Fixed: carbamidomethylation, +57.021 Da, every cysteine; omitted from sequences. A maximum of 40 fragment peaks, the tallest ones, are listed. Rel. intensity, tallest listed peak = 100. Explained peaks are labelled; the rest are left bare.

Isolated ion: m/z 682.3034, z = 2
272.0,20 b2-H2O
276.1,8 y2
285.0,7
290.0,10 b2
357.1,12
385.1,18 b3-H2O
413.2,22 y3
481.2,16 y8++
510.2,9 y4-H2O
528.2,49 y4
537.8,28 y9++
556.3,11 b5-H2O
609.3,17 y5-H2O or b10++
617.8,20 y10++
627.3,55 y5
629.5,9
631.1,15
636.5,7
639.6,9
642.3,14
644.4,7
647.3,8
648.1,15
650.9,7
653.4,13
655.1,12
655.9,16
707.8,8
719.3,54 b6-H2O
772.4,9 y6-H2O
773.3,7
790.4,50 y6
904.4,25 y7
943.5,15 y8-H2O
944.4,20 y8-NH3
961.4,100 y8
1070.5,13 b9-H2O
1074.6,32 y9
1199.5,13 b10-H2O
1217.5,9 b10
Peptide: ECIGNYVDHEK - firm
Modified residues: only the fixed ones
Chemical formula: C57H86N16O21S
Calculated mass: 1362.5874 Da
Bonds covered: 10 of 10
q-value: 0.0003
Neutral mass: 1362.592 Da
Residues the ladder does not order: none

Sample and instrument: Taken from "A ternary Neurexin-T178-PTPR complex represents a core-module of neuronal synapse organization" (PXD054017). Species listed for the study: Mus musculus and Rattus norvegicus. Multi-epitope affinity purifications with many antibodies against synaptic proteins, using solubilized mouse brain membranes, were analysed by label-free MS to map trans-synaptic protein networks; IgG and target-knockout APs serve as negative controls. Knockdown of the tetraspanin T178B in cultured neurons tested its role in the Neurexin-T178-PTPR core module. Recorded for this sample: material: brain membrane fraction; treatment: affinity purification with anti-CAC1E; method: Orbitrap Elite, CID top10. The peptides come from proteins digested with trypsin. Fragmented using CID. Fragment tolerance: 0.5 m/z.